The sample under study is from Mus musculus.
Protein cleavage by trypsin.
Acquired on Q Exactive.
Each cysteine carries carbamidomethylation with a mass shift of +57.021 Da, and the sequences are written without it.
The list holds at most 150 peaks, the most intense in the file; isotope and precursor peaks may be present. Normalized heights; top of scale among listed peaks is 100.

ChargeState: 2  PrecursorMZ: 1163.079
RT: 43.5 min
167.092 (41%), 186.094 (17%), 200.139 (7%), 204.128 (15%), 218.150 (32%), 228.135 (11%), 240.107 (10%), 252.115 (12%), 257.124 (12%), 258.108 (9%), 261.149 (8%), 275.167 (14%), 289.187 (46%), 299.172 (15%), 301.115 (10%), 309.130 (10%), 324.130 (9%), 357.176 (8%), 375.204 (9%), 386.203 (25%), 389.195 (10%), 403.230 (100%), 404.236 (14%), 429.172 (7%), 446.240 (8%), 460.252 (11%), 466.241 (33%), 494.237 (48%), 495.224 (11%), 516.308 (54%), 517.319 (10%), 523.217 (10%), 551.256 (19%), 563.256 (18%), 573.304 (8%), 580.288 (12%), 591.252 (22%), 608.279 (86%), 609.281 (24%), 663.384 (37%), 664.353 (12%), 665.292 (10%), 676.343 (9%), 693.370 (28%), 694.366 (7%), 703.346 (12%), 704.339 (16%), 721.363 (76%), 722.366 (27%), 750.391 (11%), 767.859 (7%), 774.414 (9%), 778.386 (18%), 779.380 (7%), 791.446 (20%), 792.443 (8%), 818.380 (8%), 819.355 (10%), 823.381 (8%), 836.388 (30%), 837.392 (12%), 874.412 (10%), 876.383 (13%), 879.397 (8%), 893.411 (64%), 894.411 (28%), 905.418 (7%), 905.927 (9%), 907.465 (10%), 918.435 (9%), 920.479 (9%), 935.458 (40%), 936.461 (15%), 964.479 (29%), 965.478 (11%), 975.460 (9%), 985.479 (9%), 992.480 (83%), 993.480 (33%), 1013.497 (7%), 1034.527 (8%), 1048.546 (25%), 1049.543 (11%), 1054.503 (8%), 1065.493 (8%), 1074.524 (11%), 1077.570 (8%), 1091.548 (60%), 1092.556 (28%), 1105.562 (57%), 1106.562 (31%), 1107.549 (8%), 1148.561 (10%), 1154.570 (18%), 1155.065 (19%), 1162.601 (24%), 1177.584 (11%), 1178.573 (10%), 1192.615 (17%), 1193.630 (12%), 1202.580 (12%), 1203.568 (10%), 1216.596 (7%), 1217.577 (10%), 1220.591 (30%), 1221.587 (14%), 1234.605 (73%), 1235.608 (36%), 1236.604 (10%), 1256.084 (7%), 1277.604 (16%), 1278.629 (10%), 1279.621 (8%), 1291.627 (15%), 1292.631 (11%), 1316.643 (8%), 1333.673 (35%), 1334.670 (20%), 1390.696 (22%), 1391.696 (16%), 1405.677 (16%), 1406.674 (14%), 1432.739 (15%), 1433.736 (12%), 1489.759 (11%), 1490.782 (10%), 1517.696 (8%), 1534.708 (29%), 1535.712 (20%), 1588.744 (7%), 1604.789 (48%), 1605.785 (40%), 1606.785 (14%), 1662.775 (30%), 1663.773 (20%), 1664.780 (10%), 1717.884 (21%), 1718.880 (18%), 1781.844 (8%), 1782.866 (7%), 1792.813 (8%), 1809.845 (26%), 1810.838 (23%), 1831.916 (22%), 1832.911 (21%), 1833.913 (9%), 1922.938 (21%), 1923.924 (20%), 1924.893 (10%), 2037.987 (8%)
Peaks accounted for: -
Best match: unknown
Measured neutral mass: 2324.143 Da